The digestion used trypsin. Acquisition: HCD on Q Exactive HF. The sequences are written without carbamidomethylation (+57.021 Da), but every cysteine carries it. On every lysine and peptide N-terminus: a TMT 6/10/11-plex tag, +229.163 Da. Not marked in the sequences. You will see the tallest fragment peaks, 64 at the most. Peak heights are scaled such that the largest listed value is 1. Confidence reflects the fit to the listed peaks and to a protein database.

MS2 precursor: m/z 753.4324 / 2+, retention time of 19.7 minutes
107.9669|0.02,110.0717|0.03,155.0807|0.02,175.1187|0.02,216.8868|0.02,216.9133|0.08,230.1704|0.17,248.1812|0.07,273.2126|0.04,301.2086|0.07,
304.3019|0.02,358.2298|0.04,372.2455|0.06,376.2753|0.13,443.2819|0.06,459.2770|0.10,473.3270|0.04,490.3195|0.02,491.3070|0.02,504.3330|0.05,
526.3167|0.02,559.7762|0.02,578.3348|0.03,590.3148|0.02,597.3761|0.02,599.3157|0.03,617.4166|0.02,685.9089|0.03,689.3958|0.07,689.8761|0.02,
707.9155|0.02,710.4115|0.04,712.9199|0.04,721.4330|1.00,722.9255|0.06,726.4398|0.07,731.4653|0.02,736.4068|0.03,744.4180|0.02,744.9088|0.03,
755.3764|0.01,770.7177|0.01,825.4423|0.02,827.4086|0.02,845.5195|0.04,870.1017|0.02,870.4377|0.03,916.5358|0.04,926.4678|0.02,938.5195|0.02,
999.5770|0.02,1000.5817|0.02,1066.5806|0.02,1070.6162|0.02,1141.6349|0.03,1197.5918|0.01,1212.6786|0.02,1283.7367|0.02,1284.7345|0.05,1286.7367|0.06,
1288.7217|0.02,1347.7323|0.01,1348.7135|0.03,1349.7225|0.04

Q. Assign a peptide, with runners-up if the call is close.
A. AAAM(ox)ANNLQK, probability 0.99

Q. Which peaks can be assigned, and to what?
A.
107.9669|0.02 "?",110.0717|0.03 "?",155.0807|0.02 "?",175.1187|0.02 "?",216.8868|0.02 "?",216.9133|0.08 "?",230.1704|0.17 "cleaved tag",248.1812|0.07 "?",273.2126|0.04 "a1",301.2086|0.07 "b1",
304.3019|0.02 "?",358.2298|0.04 "?",372.2455|0.06 "b2",376.2753|0.13 "y1",443.2819|0.06 "b3",459.2770|0.10 "?",473.3270|0.04 "?",490.3195|0.02 "?",491.3070|0.02 "?",504.3330|0.05 "y2",
526.3167|0.02 "b4-CH4SO",559.7762|0.02 "?",578.3348|0.03 "?",590.3148|0.02 "b4",597.3761|0.02 "?",599.3157|0.03 "?",617.4166|0.02 "y3",685.9089|0.03 "?",689.3958|0.07 "?",689.8761|0.02 "?",
707.9155|0.02 "?",710.4115|0.04 "?",712.9199|0.04 "?",721.4330|1.00 "p-CH4SO²⁺",722.9255|0.06 "?",726.4398|0.07 "?",731.4653|0.02 "y4",736.4068|0.03 "?",744.4180|0.02 "p-H2O²⁺",744.9088|0.03 "p-NH3²⁺",
755.3764|0.01 "?",770.7177|0.01 "?",825.4423|0.02 "b7-CH4SO",827.4086|0.02 "?",845.5195|0.04 "y5",870.1017|0.02 "?",870.4377|0.03 "?",916.5358|0.04 "y6",926.4678|0.02 "?",938.5195|0.02 "b8-CH4SO",
999.5770|0.02 "y7-CH4SO",1000.5817|0.02 "y7-CH4SO+i",1066.5806|0.02 "b9-CH4SO",1070.6162|0.02 "y8-CH4SO",1141.6349|0.03 "?",1197.5918|0.01 "?",1212.6786|0.02 "?",1283.7367|0.02 "?",1284.7345|0.05 "?",1286.7367|0.06 "?",
1288.7217|0.02 "?",1347.7323|0.01 "?",1348.7135|0.03 "?",1349.7225|0.04 "?"

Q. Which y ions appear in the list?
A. y1, y2, y3, y4, y5 and y6.

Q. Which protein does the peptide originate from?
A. RNA-binding protein 39 (Rbm39, Q5BJP4), residues 235 to 244.

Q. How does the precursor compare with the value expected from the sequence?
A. Compared with the calculated m/z (753.4291), the error amounts to +4.3 ppm.

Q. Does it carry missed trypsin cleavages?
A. Missed cleavages: none.